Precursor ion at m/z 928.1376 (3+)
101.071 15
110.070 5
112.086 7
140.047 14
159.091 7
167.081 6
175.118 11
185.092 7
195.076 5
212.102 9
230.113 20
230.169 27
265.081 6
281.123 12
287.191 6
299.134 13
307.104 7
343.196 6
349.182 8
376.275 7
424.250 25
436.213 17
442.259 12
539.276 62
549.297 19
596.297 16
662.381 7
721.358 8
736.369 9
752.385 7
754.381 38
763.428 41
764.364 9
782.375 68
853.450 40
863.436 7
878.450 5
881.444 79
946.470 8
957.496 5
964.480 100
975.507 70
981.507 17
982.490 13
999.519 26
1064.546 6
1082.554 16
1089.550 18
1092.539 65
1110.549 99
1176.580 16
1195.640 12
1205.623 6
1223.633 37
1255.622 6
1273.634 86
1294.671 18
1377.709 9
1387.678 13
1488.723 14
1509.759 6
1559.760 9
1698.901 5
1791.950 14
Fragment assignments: 175.118 [y1+ +R] | 349.182 [y3+ +SS] | 436.213 [y4+ +S] | 549.297 [y5+ +L] | 662.381 [y6+ +I] | 763.428 [y7+ +T] | 878.450 [y8+ +D] | 975.507 [y9+ +P] | 1089.550 [y10+ +N] | 1176.580 [y11+ +S] | 1273.634 [y12+ +P] | 1387.678 [y13+ +N] | 1488.723 [y14+ +T] | 1559.760 [y15+ +A] | 287.191 [b1+ +[TMT6plex]-G] | 424.250 [b2+ +H] | 539.276 [b3+ +N[Deamidated]] | 596.297 [b4+ +G] | 782.375 [b5+ +W] | 881.444 [b6+ +V] | 982.490 [b7+ +T] | 1110.549 [b8+ +Q] | 1223.633 [b9+ +I] | 1294.671 [b10+ +A] | 1509.759 [b12+ +TN] | 957.496 [y9-H2O+] | 1255.622 [y12-H2O+] | 764.364 [b5-H2O+] | 863.436 [b6-H2O+] | 964.480 [b7-H2O+] | 1092.539 [b8-H2O+] | 1205.623 [b9-H2O+] | 1377.709 [b11-H2O+] | 754.381 [a5+] | 853.450 [a6+] | 1082.554 [a8+] | 1195.640 [a9+] | 167.081 [internal PS-H2O] | 185.092 [internal PS] | 212.102 [internal NP] | 230.113 [internal TQ] | 281.123 [internal NPS-H2O] | 299.134 [internal NPS] | 343.196 [internal TQI] | 101.071 [imm. Q] | 110.070 [imm. H] | 112.086 [imm. R-NH3] | 159.091 [imm. W] | 230.169 [tag ion]
Putative IDs:
1) [TMT6plex]-GHN[Deamidated]GWVTQIATNPSNPDTILSSSR 99%
Elemental formula: C116[13C]4H189N34[15N]O41 | Mass error: +0.9 ppm | Share of listed intensity explained: 89% | Bond coverage: 22 of 23 | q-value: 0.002 | Taxon: Nematostella vectensis | Precursor neutral mass: 2781.391 Da | Residues the ladder does not order: none

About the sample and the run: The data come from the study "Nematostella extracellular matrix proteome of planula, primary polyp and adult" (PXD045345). The sample was obtained from Nematostella vectensis. Sample conditions: material: decellularized mesoglea (extracellular matrix). The proteins were cleaved with trypsin. The instrument in this experiment was Q Exactive.